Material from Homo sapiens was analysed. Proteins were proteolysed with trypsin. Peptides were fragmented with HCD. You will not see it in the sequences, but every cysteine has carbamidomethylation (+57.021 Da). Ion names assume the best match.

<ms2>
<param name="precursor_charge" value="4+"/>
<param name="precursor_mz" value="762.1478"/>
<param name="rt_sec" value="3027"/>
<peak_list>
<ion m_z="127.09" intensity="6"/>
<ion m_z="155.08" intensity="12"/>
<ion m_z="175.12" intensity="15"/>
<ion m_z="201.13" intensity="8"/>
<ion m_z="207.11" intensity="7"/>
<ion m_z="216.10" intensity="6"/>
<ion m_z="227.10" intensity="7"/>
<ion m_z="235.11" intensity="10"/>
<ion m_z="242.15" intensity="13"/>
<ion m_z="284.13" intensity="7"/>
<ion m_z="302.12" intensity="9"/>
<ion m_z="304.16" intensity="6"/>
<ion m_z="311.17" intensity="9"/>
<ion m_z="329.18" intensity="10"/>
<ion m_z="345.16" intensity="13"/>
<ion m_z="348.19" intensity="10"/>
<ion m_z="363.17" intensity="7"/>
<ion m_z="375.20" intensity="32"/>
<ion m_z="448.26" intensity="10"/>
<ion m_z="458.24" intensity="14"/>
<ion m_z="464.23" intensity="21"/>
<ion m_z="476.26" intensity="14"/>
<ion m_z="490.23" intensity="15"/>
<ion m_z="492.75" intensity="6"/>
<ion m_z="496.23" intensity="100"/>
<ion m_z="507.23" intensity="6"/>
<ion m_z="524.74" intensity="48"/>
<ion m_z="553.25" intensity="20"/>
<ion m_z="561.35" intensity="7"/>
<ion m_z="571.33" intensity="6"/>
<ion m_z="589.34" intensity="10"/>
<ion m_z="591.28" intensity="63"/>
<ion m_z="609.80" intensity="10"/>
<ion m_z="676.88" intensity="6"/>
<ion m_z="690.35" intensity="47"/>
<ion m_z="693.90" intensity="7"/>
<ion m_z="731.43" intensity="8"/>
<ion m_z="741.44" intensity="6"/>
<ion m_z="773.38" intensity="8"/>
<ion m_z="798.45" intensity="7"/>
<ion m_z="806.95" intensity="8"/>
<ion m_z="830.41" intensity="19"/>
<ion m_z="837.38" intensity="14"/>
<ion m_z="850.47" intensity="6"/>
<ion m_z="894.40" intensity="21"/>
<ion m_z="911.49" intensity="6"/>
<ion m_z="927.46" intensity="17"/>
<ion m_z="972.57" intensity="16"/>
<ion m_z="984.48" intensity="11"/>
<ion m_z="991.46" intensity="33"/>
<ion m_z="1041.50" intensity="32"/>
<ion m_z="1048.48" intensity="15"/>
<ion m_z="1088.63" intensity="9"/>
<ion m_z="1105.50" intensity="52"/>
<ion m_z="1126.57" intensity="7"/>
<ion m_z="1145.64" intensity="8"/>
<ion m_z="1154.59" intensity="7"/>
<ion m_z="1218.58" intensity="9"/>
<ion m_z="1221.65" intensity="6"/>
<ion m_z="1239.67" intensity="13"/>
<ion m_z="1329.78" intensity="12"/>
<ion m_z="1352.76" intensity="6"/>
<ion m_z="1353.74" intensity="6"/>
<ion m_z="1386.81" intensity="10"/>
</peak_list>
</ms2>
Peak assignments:
y1 +R: 175.12
y2 +E: 304.16
y3 +A: 375.20
y4 +D: 490.23
y5 +T: 591.28
y6 +V: 690.35
y7 +M(ox): 837.38
y8 +G: 894.40
y9 +P: 991.46
y9²⁺: 496.23
y10 +G: 1048.48
y10²⁺: 524.74
y11 +G: 1105.50
y11²⁺: 553.25
y12 +L: 1218.58
y12²⁺: 609.80
y16²⁺: 830.41
b3 +AGI: 242.15
b4 +S: 329.18
b5 +F: 476.26
b6 +I: 589.34
b9 +INR: 972.57
b12 +PFL: 1329.78
b13 +G: 1386.81
b13²⁺: 693.90
b15²⁺ +PE: 806.95
b16²⁺ +S: 850.47
y7-CH4SO: 773.38
y9-CH4SO: 927.46
y9-CH4SO²⁺: 464.23
y10-CH4SO: 984.48
y10-CH4SO²⁺: 492.75
y11-CH4SO: 1041.50
y12-CH4SO: 1154.59
b4-H2O: 311.17
b5-H2O: 458.24
b6-H2O: 571.33
b8-H2O: 798.45
a5: 448.26
a6: 561.35
internal GP-CO: 127.09
internal GP: 155.08
internal IS: 201.13
internal SF-CO: 207.11
internal SQ: 216.10
internal PE: 227.10
internal SF: 235.11
internal GPE: 284.13
internal PGM(ox): 302.12
internal ISF: 348.19
What it could be:
1) AGISFIINRPFLGPESQLGGPGM(ox)VTDAER	0.99
Chemical formula: C134H213N37O42S
Explained intensity: 89%
Cleavages seen: 21 of 28
Precursor neutral mass: 3044.562 Da
Order taken from the database: A1-I3, I7-R9, P10-L12, P14-E15